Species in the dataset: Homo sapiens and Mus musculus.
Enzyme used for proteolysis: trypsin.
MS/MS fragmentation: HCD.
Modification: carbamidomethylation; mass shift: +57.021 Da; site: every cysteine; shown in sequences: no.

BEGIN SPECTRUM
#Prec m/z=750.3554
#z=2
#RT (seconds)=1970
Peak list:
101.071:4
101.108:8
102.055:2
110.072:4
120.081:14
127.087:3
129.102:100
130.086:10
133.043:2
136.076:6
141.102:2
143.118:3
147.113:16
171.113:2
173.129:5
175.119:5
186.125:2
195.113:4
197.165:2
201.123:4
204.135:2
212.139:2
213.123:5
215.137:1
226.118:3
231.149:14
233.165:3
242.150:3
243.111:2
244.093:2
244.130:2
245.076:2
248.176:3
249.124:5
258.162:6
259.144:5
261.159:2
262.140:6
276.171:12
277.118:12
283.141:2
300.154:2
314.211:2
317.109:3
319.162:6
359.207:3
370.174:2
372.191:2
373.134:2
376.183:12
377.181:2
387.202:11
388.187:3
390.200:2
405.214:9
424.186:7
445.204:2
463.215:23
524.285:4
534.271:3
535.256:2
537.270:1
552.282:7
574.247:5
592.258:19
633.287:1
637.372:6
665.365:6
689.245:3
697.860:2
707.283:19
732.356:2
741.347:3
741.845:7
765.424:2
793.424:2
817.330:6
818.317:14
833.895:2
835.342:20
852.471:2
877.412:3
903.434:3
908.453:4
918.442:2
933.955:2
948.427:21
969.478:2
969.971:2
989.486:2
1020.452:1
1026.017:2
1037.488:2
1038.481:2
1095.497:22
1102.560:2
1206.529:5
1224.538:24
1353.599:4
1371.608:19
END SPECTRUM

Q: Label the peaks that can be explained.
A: y1-H2O = 129.102 | y11 = 1224.538 | y5 = 463.215 | y10 = 1095.497 | y9 = 948.427 | y8 = 835.342 | y7 = 707.283 | y12 = 1371.608 | y6 = 592.258 | y1 = 147.113 | y8-NH3 = 818.317 | imm. F = 120.081 | y4 = 376.183 | b2 = 276.171 | int(FE) = 277.118 | b3-H2O = 387.202 | y1-NH3 = 130.086 | b3 = 405.214 | a1 = 101.108 | int(FEF) = 424.186 | precursor-NH3++ = 741.845 | b4 = 552.282 | y2 = 262.140 | y8-H2O = 817.330 | b5 = 665.365 | y3 = 319.162 | a5 = 637.372 | b2-H2O = 258.162 | y11-H2O = 1206.529 | b2-NH3 = 259.144 | int(FE-CO) = 249.124 | y6-H2O = 574.247 | b12 = 1353.599 | b7 = 908.453 | a4 = 524.285 | imm. Q = 101.071 | b3-NH3 = 388.187 | precursor-H2O++ = 741.347 | int(FI-CO) = 233.165 | int(SGGD) = 317.109 | a2 = 248.176 | int(IQ) = 242.150 | b4-H2O = 534.271 | b6 = 793.424 | imm. E = 102.055 | b4-NH3 = 535.256 | int(EFI) = 390.200 | int(QD) = 244.093 | int(FI) = 261.159 | b8 = 1037.488 | int(QDE) = 373.134 | int(DE) = 245.076 | y5-H2O = 445.204 | a6 = 765.424 | y2-H2O = 244.130 | int(EFI-H2O) = 372.191 | int(FEFI) = 537.270

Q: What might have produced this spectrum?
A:
- KFEFIQDESGGDK: 0.99
Another precursor seems to contribute: VAEVLAGEGHLYSR (2+), giving b2 = 171.113 | y1 = 175.119 | b3 = 300.154 | y8 = 918.442 | y9 = 989.486 | y10 = 1102.560